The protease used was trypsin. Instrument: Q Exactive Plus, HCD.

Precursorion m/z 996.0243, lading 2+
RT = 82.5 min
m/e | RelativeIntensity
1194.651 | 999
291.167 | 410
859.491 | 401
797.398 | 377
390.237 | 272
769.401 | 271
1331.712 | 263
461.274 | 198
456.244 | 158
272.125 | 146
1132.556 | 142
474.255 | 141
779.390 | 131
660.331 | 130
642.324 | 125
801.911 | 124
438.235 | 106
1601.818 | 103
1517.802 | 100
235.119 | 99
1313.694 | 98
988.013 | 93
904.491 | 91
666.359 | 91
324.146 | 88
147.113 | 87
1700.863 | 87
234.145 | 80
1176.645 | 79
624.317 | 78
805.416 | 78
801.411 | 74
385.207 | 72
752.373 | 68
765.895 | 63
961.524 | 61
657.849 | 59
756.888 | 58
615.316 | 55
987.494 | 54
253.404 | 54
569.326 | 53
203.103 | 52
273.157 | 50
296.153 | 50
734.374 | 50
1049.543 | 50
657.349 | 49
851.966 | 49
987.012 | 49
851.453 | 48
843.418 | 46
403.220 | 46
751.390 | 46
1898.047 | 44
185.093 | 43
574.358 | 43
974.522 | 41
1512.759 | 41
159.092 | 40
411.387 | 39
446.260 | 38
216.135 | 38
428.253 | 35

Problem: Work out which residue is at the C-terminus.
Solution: K = lysine.

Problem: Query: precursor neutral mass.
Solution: Subtract 1.00728 from the m/z and multiply the result by 2: 1990.034 Da.

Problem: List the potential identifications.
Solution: TTSLAWHPTHPSTLAVGSK
Posterior probability: 0.99

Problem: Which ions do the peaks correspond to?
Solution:
y1 147.113
y2 234.145
y3 291.167
y4 390.237
y5 461.274
y6 574.358
y9 859.491
y12 1194.651
y13 1331.712
y13^2 666.359
y14 1517.802
y16^2 851.453
b2 203.103
b4 403.220
b5 474.255
b6 660.331
b7 797.398
b10 1132.556
b14^2 765.895
b15 1601.818
b15^2 801.411
y2-H2O 216.135
y3-H2O 273.157
y12-H2O 1176.645
y13-H2O 1313.694
y13-H2O^2 657.349
y13-NH3^2 657.849
b2-H2O 185.093
b3-H2O 272.125
b4-H2O 385.207
b5-H2O 456.244
b6-H2O 642.324
b7-H2O 779.390
b14-H2O 1512.759
b14-H2O^2 756.888
a5 446.260
a7 769.401
precursor-H2O^2 987.012
HP internal 235.119
WH-CO internal 296.153
WH internal 324.146
imm. W 159.092
b15^2 iso1 801.911

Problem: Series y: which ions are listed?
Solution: y1, y2, y3, y4, y5, y6, y9, y12, y13, y14 and y16.